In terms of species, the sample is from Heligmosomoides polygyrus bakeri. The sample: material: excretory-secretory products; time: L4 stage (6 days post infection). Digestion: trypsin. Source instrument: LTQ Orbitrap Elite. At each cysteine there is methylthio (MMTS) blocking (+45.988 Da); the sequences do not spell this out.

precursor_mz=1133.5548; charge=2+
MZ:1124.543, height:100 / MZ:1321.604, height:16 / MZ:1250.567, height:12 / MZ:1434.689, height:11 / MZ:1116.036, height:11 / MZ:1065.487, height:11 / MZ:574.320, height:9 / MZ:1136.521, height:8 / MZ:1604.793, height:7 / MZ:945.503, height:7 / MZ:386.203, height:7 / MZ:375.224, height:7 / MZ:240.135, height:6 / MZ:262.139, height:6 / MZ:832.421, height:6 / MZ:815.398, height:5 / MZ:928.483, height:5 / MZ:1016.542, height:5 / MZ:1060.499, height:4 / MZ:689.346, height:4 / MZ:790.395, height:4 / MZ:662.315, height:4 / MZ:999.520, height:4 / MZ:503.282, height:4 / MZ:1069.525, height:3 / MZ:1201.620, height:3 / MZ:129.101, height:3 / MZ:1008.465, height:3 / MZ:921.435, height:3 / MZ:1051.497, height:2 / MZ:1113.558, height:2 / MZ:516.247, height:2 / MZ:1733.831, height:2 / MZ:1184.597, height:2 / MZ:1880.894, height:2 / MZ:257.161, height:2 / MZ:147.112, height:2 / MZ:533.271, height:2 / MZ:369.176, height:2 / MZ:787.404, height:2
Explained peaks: 147.112: y1 | 262.139: y2 | 375.224: y3 | 503.282: y4 | 574.320: y5 | 689.346: y6 | 790.395: y7 | 921.435: y8 | 1008.465: y9 | 1065.487: y10 | 1136.521: y11 | 1250.567: y12 | 1321.604: y13 | 1434.689: y14 | 1604.793: y16 | 1733.831: y17 | 1880.894: y18 | 1069.525: y20(2+) | 257.161: b2 | 386.203: b3 | 533.271: b4 | 662.315: b5 | 832.421: b7 | 945.503: b8 | 1016.542: b9 | 1201.620: b11 | 1060.499: b20(2+) | 129.101: y1-18 | 240.135: b2-17 | 369.176: b3-17 | 516.247: b4-17 | 815.398: b7-17 | 928.483: b8-17 | 999.520: b9-17 | 1113.558: b10-17 | 1184.597: b11-17 | 1051.497: b20-18(2+) | 1124.543: parent-18(2+)
Possible sequences: {"QKEFEGLLANAGSMTDAQIDK": "99%"}
Monoisotopic mass: 2265.0947 Da
Precursor mass error: +0.1 ppm
Share of listed intensity explained: 96%
Backbone bonds with an ion: 19 of 20
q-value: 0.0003
Observed mass: 2265.095 Da